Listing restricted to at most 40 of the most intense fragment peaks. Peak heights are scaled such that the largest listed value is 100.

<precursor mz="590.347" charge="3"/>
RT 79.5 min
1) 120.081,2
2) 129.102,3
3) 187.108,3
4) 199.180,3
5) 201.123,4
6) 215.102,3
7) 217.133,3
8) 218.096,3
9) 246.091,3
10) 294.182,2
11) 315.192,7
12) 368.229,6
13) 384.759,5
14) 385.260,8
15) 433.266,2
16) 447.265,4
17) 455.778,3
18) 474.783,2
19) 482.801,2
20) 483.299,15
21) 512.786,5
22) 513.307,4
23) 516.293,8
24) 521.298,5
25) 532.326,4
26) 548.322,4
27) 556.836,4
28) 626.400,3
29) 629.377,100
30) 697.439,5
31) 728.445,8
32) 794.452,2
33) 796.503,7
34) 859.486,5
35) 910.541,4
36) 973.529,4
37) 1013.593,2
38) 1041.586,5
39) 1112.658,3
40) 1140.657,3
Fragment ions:
385.260,y3 +PRL
532.326,y4 +F
629.377,y5 +P
315.192,y5(2+)
728.445,y6 +V
859.486,y7 +M
973.529,y8 +N
626.400,b5
697.439,b6 +A
796.503,b7 +V
910.541,b8 +N
455.778,b8(2+)
1041.586,b9 +M
521.298,b9(2+)
1140.657,b10 +V
368.229,y3-NH3
447.265,b8-NH3(2+)
512.786,b9-NH3(2+)
201.123,a2
1013.593,a9
1112.658,a10
218.096,int NM-CO
246.091,int NM
120.081,imm F
Suggested sequence: DLRKLAVNMVPFPRL (99%)
PTMs: none
Formula: C81H137N23O19S
Precursor neutral mass: 1768.019 Da
Order taken from the database: D1-L5, P13-L15

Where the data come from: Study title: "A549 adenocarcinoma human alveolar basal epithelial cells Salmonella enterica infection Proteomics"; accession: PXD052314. Species listed for the study: Escherichia coli and Homo sapiens. The study asks whether proteasome-derived peptides act as antimicrobial defense peptides and how proteasome composition changes during bacterial infection. A549 lung epithelial cells were infected with Salmonella enterica for 1 or 4 hours in triplicate and analysed by whole-cell shotgun proteomics, peptidomics of proteasome-derived peptides (MAPP) and proteasome pull-down proteomics. Sample details: strain: A549; material: cells. The peptides under study were measured in the absence of a protease digestion step. MS instrument: Orbitrap Exploris 480 | fragmentation: HCD.